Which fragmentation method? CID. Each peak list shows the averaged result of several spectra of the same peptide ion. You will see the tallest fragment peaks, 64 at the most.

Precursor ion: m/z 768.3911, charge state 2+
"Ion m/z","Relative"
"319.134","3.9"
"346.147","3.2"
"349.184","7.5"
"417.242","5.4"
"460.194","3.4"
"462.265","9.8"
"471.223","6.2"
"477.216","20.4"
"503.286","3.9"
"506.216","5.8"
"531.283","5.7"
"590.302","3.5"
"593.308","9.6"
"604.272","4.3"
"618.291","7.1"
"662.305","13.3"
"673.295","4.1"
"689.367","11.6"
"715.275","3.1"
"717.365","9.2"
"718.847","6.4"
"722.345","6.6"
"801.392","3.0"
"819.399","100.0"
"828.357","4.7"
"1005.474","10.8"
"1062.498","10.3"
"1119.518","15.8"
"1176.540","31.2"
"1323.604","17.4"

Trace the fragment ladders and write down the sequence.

With a charge of 2+, the precursor at m/z 768.3911 amounts to 1534.768 Da as a neutral molecule.

y ions in order from the C-terminus, measured from water plus a proton (19.018):
y? 349.184: +330.166 = a gap, not read here
y? 462.265: +113.081 = L/I
y? 593.308: +131.043 = M
y? 722.345: +129.037 = E
y? 819.399: +97.054 = P
y? 1005.474: +186.075 = W
y? 1062.498: +57.024 = G
y? 1119.518: +57.020 = G
y? 1176.540: +57.022 = G
y? 1323.604: +147.064 = F
From the final y ion to the full peptide (MH+): 212.17 = perhaps L/I + V (order unknown)

b ladder (N-terminus first), start = proton (1.007):
b? 417.242: +416.235 = a gap, not read here
b? 531.283: +114.041 = possibly N, or G + G
b? 717.365: +186.082 = W

So far the sequence reads (212.17 Da)FGGGWPEML(330.166 Da), with masses in place of the unread parts. Leu and Ile weigh the same, so both are written L.

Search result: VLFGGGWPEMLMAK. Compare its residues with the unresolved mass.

- VL: calculated 212.152, observed 212.17
- MAK: calculated 330.173, observed 330.166
Calculated mass 1534.768 Da; observed 1534.768 Da.

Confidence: 99%
Labelled peaks:
  349.184 y(3)
  462.265 y(4)
  593.308 y(5)
  722.345 y(6)
  819.399 y(7)
  1005.474 y(8)
  1062.498 y(9)
  1119.518 y(10)
  1176.540 y(11)
  1323.604 y(12)
  662.305 y(12)++
  718.847 y(13)++
  417.242 b(4)
  531.283 b(6)
  717.365 b(7)
  801.392 y(7)-H2O
  503.286 a(6)
  689.367 a(7)
  319.134 int. FGGG
  471.223 int. PEML
  673.295 int. PEMLMA